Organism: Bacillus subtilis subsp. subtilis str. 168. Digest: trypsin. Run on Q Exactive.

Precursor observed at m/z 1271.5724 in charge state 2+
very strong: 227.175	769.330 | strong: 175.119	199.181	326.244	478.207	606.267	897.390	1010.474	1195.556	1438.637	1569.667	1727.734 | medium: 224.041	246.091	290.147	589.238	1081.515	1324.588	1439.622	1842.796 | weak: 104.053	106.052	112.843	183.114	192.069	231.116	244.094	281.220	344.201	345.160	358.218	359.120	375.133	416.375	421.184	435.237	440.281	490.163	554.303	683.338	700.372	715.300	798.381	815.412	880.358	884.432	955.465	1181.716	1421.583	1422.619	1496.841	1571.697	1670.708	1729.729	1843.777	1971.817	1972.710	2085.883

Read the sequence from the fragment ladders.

A precursor at m/z 1271.5724 with charge 2+ means a neutral mass of 2541.130 Da.

y ions, from the C-terminus, starting at water plus a proton (19.018):
y1 175.119: +156.101 = R
y2 290.147: +115.028 = D
y3 421.184: +131.037 = M
y4 478.207: +57.023 = G
y5 606.267: +128.060 = Q
y6 769.330: +163.063 = Y
y7 897.390: +128.060 = Q
y8 1010.474: +113.084 = L/I
y9 1081.515: +71.041 = A
y10 1195.556: +114.041 = N
y11 1324.588: +129.032 = E
y12 1438.637: +114.049 = N
y13 1569.667: +131.030 = M
y14 1670.708: +101.041 = T
y15 1727.734: +57.026 = G
y17 1971.817: +244.083 = possibly D + E, or M(+15.99) + P
Step from the last y ion to MH+: 570.32 = residues left unassigned

In the b series, reading runs from the N-terminus and begins at a proton (1.007):
b2 227.175: +226.168 = a mass that would fit L/I + L/I
b3 326.244: +99.069 = V
b(n) 700.372: +374.128 = residues left unassigned

Across the two ladders, b 326.244 to the complement of y 1971.817: 245.08 = possibly M + N
Across the two ladders, b 700.372 to the complement of y 1971.817: 129.04 = E
Across the two ladders, b 700.372 to the complement of y 1727.734: 115.04 = D

From these steps alone: (226.168 Da)V(245.08 Da)EDGTMNENALQYQGMDR. L stands for leucine or isoleucine, which have the same mass.

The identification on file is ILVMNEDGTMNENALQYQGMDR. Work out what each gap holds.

226.168 = IL (calculated 226.168)
245.08 = MN (calculated 245.083)
Peptide mass: 2541.130 Da (calculated).

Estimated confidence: near certain, 99%
Fragment ions: y1 (175.119) | y2 (290.147) | y3 (421.184) | y4 (478.207) | y5 (606.267) | y6 (769.330) | y7 (897.390) | y8 (1010.474) | y9 (1081.515) | y10 (1195.556) | y11 (1324.588) | y12 (1438.637) | y13 (1569.667) | y14 (1670.708) | y15 (1727.734) | y16 (1842.796) | y17 (1971.817) | y18 (2085.883) | b2 (227.175) | b3 (326.244) | b6 (700.372) | y5-NH3 (589.238) | y7-NH3 (880.358) | b5-NH3 (554.303) | b6-NH3 (683.338) | b7-NH3 (798.381) | b9-H2O (955.465) | a2 (199.181) | internal-VM (231.116) | internal-NE (244.094) | internal-MN (246.091) | internal-LVM (344.201) | internal-VMN (345.160) | internal-NED (359.120) | internal-MNE (375.133) | internal-MNED (490.163) | imm. M (104.053)